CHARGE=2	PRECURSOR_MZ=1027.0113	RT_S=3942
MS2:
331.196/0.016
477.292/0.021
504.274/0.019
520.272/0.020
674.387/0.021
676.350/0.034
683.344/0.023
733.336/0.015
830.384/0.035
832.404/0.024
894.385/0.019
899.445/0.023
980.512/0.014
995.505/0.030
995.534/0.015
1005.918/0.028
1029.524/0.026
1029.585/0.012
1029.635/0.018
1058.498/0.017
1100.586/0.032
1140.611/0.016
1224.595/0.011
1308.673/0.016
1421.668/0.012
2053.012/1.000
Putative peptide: KFDIQTYVLDPSDEAPSK
Confidence in the match: highly likely
Close rivals: nothing close
PTMs: none; Molecular formula: C92H141N21O32; Calculated mass: 2052.0052 Da; Precursor error: +1.4 ppm; Share of listed intensity explained: 74%; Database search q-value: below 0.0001; Protein match: N5-carboxyaminoimidazole ribonucleotide synthase (purK, A0A1J7BXD3); Location: 28-45
Matched peaks: parent = 2053.012 | y8 = 830.384 | b4 = 504.274 | y10 = 1058.498 | y3 = 331.196 | y7 = 733.336 | b8 = 995.534 | y13 = 1421.668

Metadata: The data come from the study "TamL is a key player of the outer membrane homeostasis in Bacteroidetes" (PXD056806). Taxonomy: Flavobacterium johnsoniae. The study asks what the TamA-like lipoprotein TamL does in the Bacteroidota Flavobacterium johnsoniae, using an IPTG-controlled TamL depletion strain. Cells were grown with IPTG (TamL expressed) or without it (TamL depleted), and outer membrane fractions and outer membrane vesicles were compared by label-free proteomics, with lipidomics and pull-downs as further analyses. Sample conditions: medium: CYE medium. The enzyme used for digestion was trypsin. Instrument | timsTOF Pro.